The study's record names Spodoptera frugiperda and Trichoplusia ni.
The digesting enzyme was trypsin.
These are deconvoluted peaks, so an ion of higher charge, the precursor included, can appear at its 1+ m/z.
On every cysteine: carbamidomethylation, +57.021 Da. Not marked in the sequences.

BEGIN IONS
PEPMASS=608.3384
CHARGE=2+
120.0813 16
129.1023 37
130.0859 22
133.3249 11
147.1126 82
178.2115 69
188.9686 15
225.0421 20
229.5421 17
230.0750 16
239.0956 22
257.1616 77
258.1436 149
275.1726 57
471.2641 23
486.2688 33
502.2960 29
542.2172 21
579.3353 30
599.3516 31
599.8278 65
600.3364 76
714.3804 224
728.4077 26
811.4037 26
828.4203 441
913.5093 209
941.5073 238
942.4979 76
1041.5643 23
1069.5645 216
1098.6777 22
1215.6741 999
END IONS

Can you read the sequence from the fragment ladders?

The precursor sits at m/z 608.3384 with charge 2+, so the neutral mass is 1214.662 Da.

In the y series, reading runs from the C-terminus and begins at water plus a proton (19.018):
y1 147.1126: +128.0948 = K
y2 275.1726: +128.0600 = Q
y4 502.2960: +227.1234 = a mass that would fit A + R, or L/I + N, or Q + V
What is left from the last y ion to MH+: 713.37 = an unresolved gap

b-ion series, N-terminus onward, starting at 1.007 (a proton):
b 486.2688: +485.2615 = an unresolved gap
b 599.3516: +113.0828 = L/I
b 714.3804: +115.0288 = D
b 828.4203: +114.0399 = N
b 941.5073: +113.0870 = L/I
b 1069.5645: +128.0572 = Q
The last b ion falls 128.09 short of MH+ minus water, which corresponds to K

Reading, N- to C-terminus: [485.2615 Da]LDNLQK (unresolved stretches are given as masses). L is written for L/I.

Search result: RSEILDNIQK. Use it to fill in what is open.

485.2615 = RSEI (calculated 485.260)
Total: 1214.662 Da calculated, 1214.662 Da from the precursor.

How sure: 0.99
Peak identities:
147.11 y1
275.17 y2
502.30 y4
486.27 b4
599.35 b5
714.38 b6
828.42 b7
941.51 b8
471.26 b8 2+
1069.56 b9
129.10 y1-H2O
130.09 y1-NH3
257.16 y2-H2O
258.14 y2-NH3
1041.56 y9-H2O
811.40 b7-NH3
913.51 a8
599.83 precursor-NH3 2+
1215.67 precursor